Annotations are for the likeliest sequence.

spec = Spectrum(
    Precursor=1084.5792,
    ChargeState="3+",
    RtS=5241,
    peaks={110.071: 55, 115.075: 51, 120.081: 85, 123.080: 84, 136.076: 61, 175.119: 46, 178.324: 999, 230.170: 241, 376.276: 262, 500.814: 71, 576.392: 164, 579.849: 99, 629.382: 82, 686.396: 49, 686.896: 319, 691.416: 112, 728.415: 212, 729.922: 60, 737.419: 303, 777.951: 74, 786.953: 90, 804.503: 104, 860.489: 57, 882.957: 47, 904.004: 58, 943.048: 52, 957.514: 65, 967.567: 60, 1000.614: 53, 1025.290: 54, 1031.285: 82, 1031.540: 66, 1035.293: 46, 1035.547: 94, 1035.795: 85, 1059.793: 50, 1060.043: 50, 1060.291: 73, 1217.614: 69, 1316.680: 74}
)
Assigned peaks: y1 = 376.276; y3 = 576.392; y4 = 691.416; y5 = 804.503; y6 = 967.567; y8 = 1217.614; y9 = 1316.680; b5 = 1000.614; b5^2 = 500.814; b7^2 = 579.849; b8^2 = 629.382; b9^2 = 686.896; b10^2 = 737.419; b11^2 = 786.953; b12^2 = 860.489; b13^2 = 904.004; b10-H2O^2 = 728.415; b11-H2O^2 = 777.951; imm. F = 120.081; imm. Y = 136.076; cleaved tag = 230.170
Candidates, best first: {"[+229.1629]-K[+229.1629]VNAEGTVDTVFSEVC[+45.9877]TYLDSLK[+229.1629]": "confident"}
Chemical formula: C135[13C]12H238N29[15N]3O45S2; Theoretical neutral mass: 3250.7074 Da; Explained intensity: 56%; Cleavages seen: 15 of 22; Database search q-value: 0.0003; Observed mass: 3250.716 Da; Residues whose order the peaks leave open: K1-E5, G6-T7, C16-T17, S21-L22

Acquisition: Biological source: Mus musculus. Experimental condition: strain: C57BL/6J; material: quadriceps muscle; extract: TiO2 phosphopeptide enrichment (acetyl-lysine flow-through); sex: male; mixed groups: young, aged, aged + Corylin, pooled reference. The protein sample was treated with trypsin for digestion. Run on Orbitrap Fusion Lumos.